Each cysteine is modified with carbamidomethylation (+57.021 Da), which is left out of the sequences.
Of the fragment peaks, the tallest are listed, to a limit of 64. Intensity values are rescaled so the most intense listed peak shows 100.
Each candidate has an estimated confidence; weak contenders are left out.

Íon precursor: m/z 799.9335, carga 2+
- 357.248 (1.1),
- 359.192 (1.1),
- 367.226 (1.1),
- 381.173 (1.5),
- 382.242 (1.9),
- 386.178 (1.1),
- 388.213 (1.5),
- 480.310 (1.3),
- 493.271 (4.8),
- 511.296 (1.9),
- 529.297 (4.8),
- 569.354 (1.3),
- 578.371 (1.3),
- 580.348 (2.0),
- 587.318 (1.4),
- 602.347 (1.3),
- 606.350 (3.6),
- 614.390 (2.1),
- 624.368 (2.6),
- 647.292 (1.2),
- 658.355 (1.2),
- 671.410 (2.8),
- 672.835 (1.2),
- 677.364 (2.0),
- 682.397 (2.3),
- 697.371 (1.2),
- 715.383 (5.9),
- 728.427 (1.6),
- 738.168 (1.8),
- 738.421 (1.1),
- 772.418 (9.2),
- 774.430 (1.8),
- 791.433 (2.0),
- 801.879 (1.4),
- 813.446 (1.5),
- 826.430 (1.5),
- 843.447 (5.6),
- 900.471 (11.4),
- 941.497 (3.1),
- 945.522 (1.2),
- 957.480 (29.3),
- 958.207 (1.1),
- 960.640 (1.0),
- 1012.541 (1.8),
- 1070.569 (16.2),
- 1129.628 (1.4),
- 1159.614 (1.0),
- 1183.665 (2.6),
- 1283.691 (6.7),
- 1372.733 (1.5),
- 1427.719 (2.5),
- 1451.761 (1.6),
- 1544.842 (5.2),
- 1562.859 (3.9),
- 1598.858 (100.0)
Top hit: GLGSTLLGGAGGAFVGHK
Conf.: 99%
Alternatives: none close
Calculated mass: 1597.8576 Da; Precursor error: -3.2 ppm; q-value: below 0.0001; Neutral mass: 1597.852 Da
Labelled peaks: int(LGST) = 359.192, b6-H2O = 511.296, b6 = 529.297, b7-H2O = 624.368, y6 = 658.355, y15-H2O++ = 677.364, y7 = 715.383, b9-H2O = 738.421, y8 = 772.418, parent-NH3++ = 791.433, y9-NH3 = 826.430, y9 = 843.447, y10 = 900.471, b12 = 941.497, y11 = 957.480, b13 = 1012.541, y12 = 1070.569, b14 = 1159.614, y13 = 1183.665, parent = 1598.858

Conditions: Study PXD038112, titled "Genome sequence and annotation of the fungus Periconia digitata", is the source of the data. The origin of the sample is Periconia digitata. Experimental condition: strain: Y3 (CNCM I-4278); material: mycelium. Proteolysis was carried out with trypsin. The mass spectrometer used for acquisition was timsTOF Pro.